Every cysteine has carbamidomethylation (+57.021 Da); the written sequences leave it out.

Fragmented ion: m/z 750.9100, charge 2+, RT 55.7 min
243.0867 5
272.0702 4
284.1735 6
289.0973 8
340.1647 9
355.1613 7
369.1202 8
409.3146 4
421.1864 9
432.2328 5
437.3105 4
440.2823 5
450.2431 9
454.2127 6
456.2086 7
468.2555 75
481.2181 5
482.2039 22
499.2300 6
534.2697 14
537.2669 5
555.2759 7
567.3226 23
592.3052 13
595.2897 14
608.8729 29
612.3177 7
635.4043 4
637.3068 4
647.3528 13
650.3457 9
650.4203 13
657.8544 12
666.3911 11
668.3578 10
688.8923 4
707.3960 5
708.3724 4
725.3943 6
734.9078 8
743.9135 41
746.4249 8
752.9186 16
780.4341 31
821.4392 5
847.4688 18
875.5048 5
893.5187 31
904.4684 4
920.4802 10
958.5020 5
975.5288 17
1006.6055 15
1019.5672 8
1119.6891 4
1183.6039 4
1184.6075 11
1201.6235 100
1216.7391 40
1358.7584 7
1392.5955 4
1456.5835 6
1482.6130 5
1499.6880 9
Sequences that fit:
#1 SVLPEQTVIINCK - 99%
Mods: only the fixed ones
Formula: C65H113N17O21S
Precursor mass error: +2.5 ppm
Matched intensity: 32%
Bonds covered: 9 of 12
Observed mass: 1499.805 Da
Peak identities:
| m/z | ion |
|---|---|
| 1201.62 | y10 |
| 847.47 | y7 |
| 975.53 | y8 |
| 534.27 | y4 |
| 647.35 | y5 |
| 592.31 | y10-H2O^2 |
| 657.85 | y11^2 |
| 1184.61 | y10-NH3 |
| 668.36 | int(PEQTVI) |
| 421.19 | y3 |
| 746.42 | y6 |
| 456.21 | int(PEQT) |
| 355.16 | int(PEQ) |
| 555.28 | int(PEQTV) |
| 707.40 | y12^2 |
| 958.50 | y8-NH3 |
| 1183.60 | y10-H2O |

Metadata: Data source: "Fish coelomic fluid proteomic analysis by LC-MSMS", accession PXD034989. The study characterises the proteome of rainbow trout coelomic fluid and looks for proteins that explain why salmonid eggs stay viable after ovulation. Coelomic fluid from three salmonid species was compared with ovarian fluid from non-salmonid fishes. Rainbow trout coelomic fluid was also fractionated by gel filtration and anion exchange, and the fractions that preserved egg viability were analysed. Proteins were subjected to digestion with trypsin. The mass spectrometer was timsTOF Pro.